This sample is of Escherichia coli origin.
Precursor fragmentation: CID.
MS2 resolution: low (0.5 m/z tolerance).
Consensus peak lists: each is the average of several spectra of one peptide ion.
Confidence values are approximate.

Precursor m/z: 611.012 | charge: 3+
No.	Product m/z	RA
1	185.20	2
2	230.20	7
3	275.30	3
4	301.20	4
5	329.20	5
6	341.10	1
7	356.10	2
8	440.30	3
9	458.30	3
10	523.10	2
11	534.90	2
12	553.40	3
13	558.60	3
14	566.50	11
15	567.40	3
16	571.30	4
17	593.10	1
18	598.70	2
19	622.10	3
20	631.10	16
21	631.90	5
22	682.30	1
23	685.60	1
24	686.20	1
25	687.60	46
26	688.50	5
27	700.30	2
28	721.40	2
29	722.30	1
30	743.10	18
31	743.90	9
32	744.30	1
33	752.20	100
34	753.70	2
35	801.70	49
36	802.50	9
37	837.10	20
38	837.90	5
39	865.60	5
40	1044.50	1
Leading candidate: TGAVELESPFILLADKK (prob. 99%)
Formula: C84H139N19O26; Matched intensity: 83%; Protein: Chaperonin GroEL (groEL, P0A6F5); Residues: 210-226; Protein's organism: Escherichia coli; Stretches of unproven order: S8-D15
Identified fragments: 230.20 -> b3, 275.30 -> y2, 301.20 -> a4, 329.20 -> b4, 440.30 -> b5-H2O, 458.30 -> b5, 534.90 -> y14³⁺, 553.40 -> b6-H2O, 566.50 -> y10²⁺, 571.30 -> b6, 622.10 -> y11-H2O²⁺, 631.10 -> y11²⁺, 687.60 -> y6 or y12²⁺, 743.10 -> y13-H2O²⁺, 752.20 -> y13²⁺, 801.70 -> y14²⁺, 837.10 -> y15²⁺, 865.60 -> y16²⁺